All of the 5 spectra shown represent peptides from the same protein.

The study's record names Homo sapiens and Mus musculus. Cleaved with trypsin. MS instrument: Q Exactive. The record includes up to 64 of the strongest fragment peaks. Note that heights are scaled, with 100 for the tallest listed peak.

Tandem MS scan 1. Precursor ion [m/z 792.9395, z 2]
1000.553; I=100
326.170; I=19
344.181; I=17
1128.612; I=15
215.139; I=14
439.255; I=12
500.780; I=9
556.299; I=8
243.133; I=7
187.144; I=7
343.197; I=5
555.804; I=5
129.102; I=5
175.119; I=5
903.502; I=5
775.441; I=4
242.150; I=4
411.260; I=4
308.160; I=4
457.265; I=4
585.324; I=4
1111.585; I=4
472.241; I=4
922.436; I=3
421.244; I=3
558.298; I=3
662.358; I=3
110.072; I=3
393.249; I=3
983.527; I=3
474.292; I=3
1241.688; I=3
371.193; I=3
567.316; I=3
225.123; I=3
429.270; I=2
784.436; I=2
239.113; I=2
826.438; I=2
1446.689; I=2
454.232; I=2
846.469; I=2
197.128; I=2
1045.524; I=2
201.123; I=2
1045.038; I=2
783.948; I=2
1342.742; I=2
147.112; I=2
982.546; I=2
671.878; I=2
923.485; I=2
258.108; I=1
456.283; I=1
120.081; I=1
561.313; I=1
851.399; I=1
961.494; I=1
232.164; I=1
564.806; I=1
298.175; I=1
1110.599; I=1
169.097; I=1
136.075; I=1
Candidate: ELTLQPGALTNSGKR - 99%
Peaks accounted for: 175.119 -> y1 +R | 561.313 -> y5 | 662.358 -> y6 +T | 775.441 -> y7 +L | 903.502 -> y9 +GA | 1000.553 -> y10 +P | 500.780 -> y10²⁺ | 1128.612 -> y11 +Q | 564.806 -> y11²⁺ | 1241.688 -> y12 +L | 1342.742 -> y13 +T | 671.878 -> y13²⁺ | 243.133 -> b2 +EL | 344.181 -> b3 +T | 457.265 -> b4 +L | 585.324 -> b5 +Q | 982.546 -> y10-H2O | 983.527 -> y10-NH3 | 1110.599 -> y11-H2O | 1111.585 -> y11-NH3 | 555.804 -> y11-H2O²⁺ | 556.299 -> y11-NH3²⁺ | 225.123 -> b2-H2O | 326.170 -> b3-H2O | 439.255 -> b4-H2O | 567.316 -> b5-H2O | 215.139 -> a2 | 429.270 -> a4 | 242.150 -> internal-LQ | 343.197 -> internal-TLQ | 456.283 -> internal-LTLQ

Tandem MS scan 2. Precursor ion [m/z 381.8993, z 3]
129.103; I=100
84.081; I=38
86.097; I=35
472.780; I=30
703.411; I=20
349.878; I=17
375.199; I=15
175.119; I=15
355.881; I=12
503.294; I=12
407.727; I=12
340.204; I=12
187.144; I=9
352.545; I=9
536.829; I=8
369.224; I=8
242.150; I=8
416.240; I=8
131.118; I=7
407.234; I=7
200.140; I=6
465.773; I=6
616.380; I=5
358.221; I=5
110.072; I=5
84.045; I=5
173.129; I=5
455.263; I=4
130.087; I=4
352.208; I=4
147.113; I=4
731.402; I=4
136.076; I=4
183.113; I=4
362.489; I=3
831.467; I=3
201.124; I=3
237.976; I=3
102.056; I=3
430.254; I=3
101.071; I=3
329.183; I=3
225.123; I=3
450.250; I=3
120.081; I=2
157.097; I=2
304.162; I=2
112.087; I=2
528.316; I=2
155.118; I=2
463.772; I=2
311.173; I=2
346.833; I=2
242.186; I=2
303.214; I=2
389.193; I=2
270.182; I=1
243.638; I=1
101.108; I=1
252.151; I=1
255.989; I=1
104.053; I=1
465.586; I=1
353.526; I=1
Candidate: AKLQSLKAER - 99%
Peaks accounted for: 175.119 -> y1 +R | 304.162 -> y2 +E | 375.199 -> y3 +A | 503.294 -> y4 +K | 252.151 -> y4²⁺ | 616.380 -> y5 +L | 703.411 -> y6 +S | 352.208 -> y6²⁺ | 831.467 -> y7 +Q | 416.240 -> y7²⁺ | 472.780 -> y8²⁺ +L | 536.829 -> y9²⁺ +K | 358.221 -> y9³⁺ | 200.140 -> b2 +AK | 528.316 -> b5 +LQS | 243.638 -> y4-NH3²⁺ | 407.234 -> y7-H2O²⁺ | 407.727 -> y7-NH3²⁺ | 463.772 -> y8-H2O²⁺ | 183.113 -> b2-NH3 | 311.173 -> internal-LQS-H2O | 329.183 -> internal-LQS | 84.045 -> Imm-E-H2O | 84.081 -> Imm-K-NH3 | 86.097 -> Imm-L/I | 101.071 -> Imm-Q | 101.108 -> Imm-K | 102.056 -> Imm-E | 112.087 -> Imm-R-NH3

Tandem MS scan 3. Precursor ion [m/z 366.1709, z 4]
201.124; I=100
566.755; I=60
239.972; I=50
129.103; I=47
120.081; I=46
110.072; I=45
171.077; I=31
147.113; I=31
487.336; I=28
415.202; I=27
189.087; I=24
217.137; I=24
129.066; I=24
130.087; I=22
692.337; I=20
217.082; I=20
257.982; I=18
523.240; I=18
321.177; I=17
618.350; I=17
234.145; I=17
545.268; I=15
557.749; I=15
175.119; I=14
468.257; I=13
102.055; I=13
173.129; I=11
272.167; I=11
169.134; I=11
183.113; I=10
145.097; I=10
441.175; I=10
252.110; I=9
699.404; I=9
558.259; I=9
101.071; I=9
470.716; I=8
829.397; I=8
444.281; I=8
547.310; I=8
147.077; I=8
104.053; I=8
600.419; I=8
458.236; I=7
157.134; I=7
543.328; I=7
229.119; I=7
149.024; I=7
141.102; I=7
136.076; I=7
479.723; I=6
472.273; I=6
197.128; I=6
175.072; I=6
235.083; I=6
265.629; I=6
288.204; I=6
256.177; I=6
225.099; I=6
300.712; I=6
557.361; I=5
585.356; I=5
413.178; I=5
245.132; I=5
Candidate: TDLSSEHFSHSSK - 99%
Peaks accounted for: 147.113 -> y1 +K | 234.145 -> y2 +S | 321.177 -> y3 +S | 458.236 -> y4 +H | 545.268 -> y5 +S | 692.337 -> y6 +F | 829.397 -> y7 +H | 415.202 -> y7²⁺ | 479.723 -> y8²⁺ +E | 523.240 -> y9²⁺ +S | 566.755 -> y10²⁺ +S | 217.082 -> b2 +TD | 129.103 -> y1-H2O | 130.087 -> y1-NH3 | 470.716 -> y8-H2O²⁺ | 557.749 -> y10-H2O²⁺ | 189.087 -> a2 | 441.175 -> internal-SSEH | 102.055 -> Imm-E | 110.072 -> Imm-H | 120.081 -> Imm-F

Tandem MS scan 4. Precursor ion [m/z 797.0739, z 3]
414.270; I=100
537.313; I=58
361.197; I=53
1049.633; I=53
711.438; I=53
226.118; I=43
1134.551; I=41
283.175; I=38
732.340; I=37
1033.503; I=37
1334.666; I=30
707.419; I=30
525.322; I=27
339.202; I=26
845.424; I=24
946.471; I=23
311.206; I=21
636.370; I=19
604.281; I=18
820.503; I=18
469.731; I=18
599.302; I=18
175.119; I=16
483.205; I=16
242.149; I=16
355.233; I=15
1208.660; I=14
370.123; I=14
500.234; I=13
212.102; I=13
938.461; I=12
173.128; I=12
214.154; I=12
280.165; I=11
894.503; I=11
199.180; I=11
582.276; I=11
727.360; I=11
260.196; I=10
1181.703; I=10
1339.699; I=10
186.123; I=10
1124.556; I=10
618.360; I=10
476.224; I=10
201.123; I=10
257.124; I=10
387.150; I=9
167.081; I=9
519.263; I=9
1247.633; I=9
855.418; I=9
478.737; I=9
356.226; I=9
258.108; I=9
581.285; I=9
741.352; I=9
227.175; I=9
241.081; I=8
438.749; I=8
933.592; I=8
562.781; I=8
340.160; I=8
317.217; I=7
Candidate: QEELVQQTVSLTSTLQQDWR - 99%
Peaks accounted for: 175.119 -> y1 +R | 361.197 -> y2 +W | 476.224 -> y3 +D | 604.281 -> y4 +Q | 732.340 -> y5 +Q | 845.424 -> y6 +L | 946.471 -> y7 +T | 1033.503 -> y8 +S | 1134.551 -> y9 +T | 1247.633 -> y10 +L | 1334.666 -> y11 +S | 258.108 -> b2 +QE | 387.150 -> b3 +E | 500.234 -> b4 +L | 599.302 -> b5 +V | 727.360 -> b6 +Q | 855.418 -> b7 +Q | 241.081 -> b2-NH3 | 370.123 -> b3-NH3 | 483.205 -> b4-NH3 | 582.276 -> b5-NH3 | 938.461 -> b8-H2O | 1124.556 -> b10-H2O
Probably co-isolated: QILLGPNTGLSGGMPGALPSLPGKI, 3+, precursor 796.78. Ions: 242.149 -> b2 | 260.196 -> y2 | 317.217 -> y3 | 355.233 -> b3 | 414.270 -> y4 | 711.438 -> y7 | 894.503 -> b9 | 1049.633 -> y11 | 1208.660 -> b13 | 1339.699 -> b14

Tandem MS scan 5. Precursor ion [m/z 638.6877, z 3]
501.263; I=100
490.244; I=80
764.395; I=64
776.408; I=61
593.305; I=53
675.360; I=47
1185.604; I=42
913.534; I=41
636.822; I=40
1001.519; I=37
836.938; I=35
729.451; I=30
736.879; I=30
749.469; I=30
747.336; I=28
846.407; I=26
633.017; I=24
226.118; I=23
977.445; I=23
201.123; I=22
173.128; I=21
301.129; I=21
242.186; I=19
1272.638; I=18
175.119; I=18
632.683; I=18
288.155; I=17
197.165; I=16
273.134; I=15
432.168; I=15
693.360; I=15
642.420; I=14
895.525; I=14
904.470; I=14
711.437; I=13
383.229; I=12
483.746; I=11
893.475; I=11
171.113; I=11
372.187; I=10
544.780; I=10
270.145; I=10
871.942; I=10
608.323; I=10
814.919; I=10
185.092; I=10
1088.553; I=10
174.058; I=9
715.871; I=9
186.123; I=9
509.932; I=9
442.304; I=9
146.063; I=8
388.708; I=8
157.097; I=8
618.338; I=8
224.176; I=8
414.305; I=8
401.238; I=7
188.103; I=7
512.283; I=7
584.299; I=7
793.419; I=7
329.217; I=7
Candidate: KLSLSLSPSPQTGKPSMR - 99%
Peaks accounted for: 175.119 -> y1 +R | 490.244 -> y4 +PSM | 618.338 -> y5 +K | 675.360 -> y6 +G | 776.408 -> y7 +T | 388.708 -> y7²⁺ | 904.470 -> y8 +Q | 1001.519 -> y9 +P | 501.263 -> y9²⁺ | 1088.553 -> y10 +S | 544.780 -> y10²⁺ | 1185.604 -> y11 +P | 593.305 -> y11²⁺ | 1272.638 -> y12 +S | 636.822 -> y12²⁺ | 693.360 -> y13²⁺ +L | 736.879 -> y14²⁺ +S | 793.419 -> y15²⁺ +L | 836.938 -> y16²⁺ +S | 893.475 -> y17²⁺ +L | 242.186 -> b2 +KL | 329.217 -> b3 +S | 442.304 -> b4 +L | 642.420 -> b6 +SL | 729.451 -> b7 +S | 913.534 -> b9 +PS | 584.299 -> y11-H2O²⁺ | 224.176 -> b2-H2O | 711.437 -> b7-H2O | 895.525 -> b9-H2O | 414.305 -> a4 | 632.683 -> precursor-H2O³⁺ | 633.017 -> precursor-NH3³⁺ | 157.097 -> internal-SP-CO | 173.128 -> internal-LS-CO | 185.092 -> internal-SP | 186.123 -> internal-GK | 201.123 -> internal-LS | 226.118 -> internal-PQ | 270.145 -> internal-SLS-H2O | 288.155 -> internal-SLS | 401.238 -> internal-LSLS | 512.283 -> internal-PQTGK

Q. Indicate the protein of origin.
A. Sperm-associated antigen 5 (SPAG5, Q96R06, Homo sapiens).

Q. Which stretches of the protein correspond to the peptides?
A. KLSLSLSPSPQTGKPSMR (6-23), ELTLQPGALTNSGKR (28-42), TDLSSEHFSHSSK (76-88), AKLQSLKAER (555-564), QEELVQQTVSLTSTLQQDWR (627-646).

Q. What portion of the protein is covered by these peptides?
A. 76 out of 1193 residues (6%).